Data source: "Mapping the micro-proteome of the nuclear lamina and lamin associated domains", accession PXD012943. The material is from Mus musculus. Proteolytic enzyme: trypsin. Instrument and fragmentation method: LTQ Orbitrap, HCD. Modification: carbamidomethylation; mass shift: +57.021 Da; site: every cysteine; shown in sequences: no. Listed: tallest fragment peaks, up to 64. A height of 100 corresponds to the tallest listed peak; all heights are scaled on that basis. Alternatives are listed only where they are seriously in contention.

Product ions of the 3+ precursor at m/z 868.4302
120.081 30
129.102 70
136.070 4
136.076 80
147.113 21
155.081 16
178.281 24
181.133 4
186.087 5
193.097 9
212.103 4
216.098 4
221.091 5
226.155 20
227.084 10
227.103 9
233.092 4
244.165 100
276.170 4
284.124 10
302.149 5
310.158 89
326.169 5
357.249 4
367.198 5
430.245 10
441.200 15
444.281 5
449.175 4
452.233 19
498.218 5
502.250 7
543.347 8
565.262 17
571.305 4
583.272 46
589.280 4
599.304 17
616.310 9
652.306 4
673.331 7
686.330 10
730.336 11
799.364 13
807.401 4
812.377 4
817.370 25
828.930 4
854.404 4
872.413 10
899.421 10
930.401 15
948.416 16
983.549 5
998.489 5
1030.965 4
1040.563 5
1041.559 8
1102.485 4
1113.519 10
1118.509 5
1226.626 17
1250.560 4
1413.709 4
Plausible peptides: unidentified
Neutral mass: 2602.269 Da